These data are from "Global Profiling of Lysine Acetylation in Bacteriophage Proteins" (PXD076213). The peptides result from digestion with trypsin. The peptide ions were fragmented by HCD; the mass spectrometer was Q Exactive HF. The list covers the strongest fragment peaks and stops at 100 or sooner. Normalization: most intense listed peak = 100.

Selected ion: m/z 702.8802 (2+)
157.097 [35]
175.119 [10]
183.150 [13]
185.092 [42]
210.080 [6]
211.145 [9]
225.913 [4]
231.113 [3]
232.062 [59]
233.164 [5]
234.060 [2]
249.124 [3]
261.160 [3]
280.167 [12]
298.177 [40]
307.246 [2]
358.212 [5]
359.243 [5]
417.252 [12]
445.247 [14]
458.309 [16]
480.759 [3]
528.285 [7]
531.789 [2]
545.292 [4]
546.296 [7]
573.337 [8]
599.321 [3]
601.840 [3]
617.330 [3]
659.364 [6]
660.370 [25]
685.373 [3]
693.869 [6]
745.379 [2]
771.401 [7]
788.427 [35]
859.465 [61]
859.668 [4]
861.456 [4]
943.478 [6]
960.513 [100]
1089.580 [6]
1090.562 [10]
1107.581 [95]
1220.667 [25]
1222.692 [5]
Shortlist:
  SPIFTAQSDVALR (very strong, 99%)
Mods: none | Elemental formula: C62H101N17O20 | Backbone bonds with an ion: 11 of 12 | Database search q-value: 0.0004 | Order taken from the database: A11-L12
Annotated peaks:
a2	157.10
y1	175.12
PI-CO internal	183.15
b2	185.09
PI internal	211.15
FT-H2O internal	231.11
IF-CO internal	233.16
FT internal	249.12
IF internal	261.16
b3-H2O	280.17
b3	298.18
PIF internal	358.21
y3	359.24
a4	417.25
b4	445.25
y4	458.31
y9^2	480.76
b5-H2O	528.29
y10-H2O^2	545.29
b5	546.30
y5	573.34
b6-H2O	599.32
b6	617.33
y12^2	659.36
y6	660.37
precursor-H2O^2	693.87
y7-NH3	771.40
y7	788.43
y8	859.47
y9-NH3	943.48
y9	960.51
y10-H2O	1089.58
y10-NH3	1090.56
y10	1107.58
y11	1220.67